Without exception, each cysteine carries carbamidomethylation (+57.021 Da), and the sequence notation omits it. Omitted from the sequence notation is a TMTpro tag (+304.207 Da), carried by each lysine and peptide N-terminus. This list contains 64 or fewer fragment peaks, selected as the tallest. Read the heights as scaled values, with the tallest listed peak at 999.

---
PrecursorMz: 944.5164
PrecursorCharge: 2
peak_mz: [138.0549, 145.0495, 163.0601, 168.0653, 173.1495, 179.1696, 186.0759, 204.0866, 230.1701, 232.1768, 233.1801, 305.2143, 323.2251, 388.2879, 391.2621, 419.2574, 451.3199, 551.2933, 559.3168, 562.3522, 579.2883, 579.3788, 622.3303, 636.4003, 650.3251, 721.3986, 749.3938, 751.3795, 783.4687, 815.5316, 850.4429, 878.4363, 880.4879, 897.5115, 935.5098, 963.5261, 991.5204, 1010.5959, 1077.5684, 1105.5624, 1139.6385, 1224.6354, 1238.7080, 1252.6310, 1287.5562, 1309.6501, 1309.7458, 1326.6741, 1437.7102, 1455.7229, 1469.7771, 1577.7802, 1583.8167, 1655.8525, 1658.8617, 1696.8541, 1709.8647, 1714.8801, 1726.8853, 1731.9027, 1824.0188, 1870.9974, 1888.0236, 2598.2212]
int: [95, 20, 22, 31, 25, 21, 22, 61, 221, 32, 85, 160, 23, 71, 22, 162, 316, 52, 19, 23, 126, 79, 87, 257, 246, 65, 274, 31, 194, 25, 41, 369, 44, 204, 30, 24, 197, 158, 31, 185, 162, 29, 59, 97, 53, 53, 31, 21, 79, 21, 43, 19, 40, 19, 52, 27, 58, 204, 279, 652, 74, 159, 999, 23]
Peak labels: 1888.0236: p; 878.4363: b5; 451.3199: y1; 749.3938: b4; 636.4003: y3; 650.3251: b3; 897.5115: y5; 991.5204: b6; 783.4687: y4; 1105.5624: b7; 1139.6385: y7; 419.2574: b1; 305.2143: intact tag; 1010.5959: y6; 579.2883: b2; 1252.6310: b8; 622.3303: a3; 1437.7102: b10; 579.3788: y2; 721.3986: a4; 1238.7080: y8; 1309.6501: b9; 551.2933: a2; 880.4879: y5-NH3; 1469.7771: y10; 850.4429: a5; 1309.7458: y9; 1077.5684: a7; 935.5098: p-H2O++; 1224.6354: a8; 963.5261: a6; 562.3522: y2-NH3; 391.2621: a1
Likeliest peptide: NCAVELNFGQK
Assignment confidence: 0.99
Calculated monoisotopic mass: 1887.0170 Da | Protein: Heterogeneous nuclear ribonucleoprotein U-like protein 2 (HNRNPUL2, A0A9F5JCL6) | Taxon: Python bivittatus | Precursor neutral mass: 1887.018 Da | Order not shown by the fragments: none

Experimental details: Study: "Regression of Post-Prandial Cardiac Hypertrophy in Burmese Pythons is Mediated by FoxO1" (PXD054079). The biological source of the sample is Python bivittatus. Conditions of this sample: material: heart ventricle tissue; mixed: pooled feeding timepoints (TMT multiplex). Protein cleavage by trypsin. The instrument was Q Exactive HF-X. The software merged each recognised isotope cluster into one peak at charge 1.